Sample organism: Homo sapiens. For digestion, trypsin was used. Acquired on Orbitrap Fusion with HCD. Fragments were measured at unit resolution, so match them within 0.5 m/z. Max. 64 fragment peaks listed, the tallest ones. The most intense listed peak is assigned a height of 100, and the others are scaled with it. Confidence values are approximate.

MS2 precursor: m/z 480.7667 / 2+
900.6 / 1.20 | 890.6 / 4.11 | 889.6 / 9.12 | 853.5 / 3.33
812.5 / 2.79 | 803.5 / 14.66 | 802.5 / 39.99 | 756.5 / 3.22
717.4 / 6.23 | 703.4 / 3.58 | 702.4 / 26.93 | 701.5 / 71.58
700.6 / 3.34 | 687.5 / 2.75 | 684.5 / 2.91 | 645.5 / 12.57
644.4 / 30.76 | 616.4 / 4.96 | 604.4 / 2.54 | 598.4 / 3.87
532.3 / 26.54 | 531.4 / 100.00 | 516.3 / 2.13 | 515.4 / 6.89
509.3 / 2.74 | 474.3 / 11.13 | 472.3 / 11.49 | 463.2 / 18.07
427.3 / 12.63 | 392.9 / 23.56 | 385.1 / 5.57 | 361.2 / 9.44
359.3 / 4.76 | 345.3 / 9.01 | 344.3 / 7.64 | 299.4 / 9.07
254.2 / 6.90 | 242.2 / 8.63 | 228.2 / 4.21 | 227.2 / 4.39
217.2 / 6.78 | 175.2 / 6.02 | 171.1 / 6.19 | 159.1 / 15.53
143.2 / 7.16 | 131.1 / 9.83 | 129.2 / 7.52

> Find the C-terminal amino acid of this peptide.
Tryptophan (W).

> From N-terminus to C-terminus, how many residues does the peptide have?
A total of 9 residues.

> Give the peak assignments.
361.2 = y2+, 474.3 = y3+, 531.4 = y4+, 644.4 = y5+, 701.5 = y6+, 802.5 = y7+, 889.6 = y8+, 756.5 = b8+, 344.3 = y2-NH3+, 684.5 = y6-NH3+, 392.9 = y7-H2O++, 242.2 = b3-H2O+, 131.1 = a2+, 532.3 = y4+ isotope, 645.5 = y5+ isotope, 702.4 = y6+ isotope, 803.5 = y7+ isotope, 890.6 = y8+ isotope

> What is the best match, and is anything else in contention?
ASTGLGIRW
Est. probability: 99%
Not ruled out: n/a

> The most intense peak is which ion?
The peak at m/z 531.4 belongs to y4+, i.e. the last 4 residues (GIRW), charge 1+.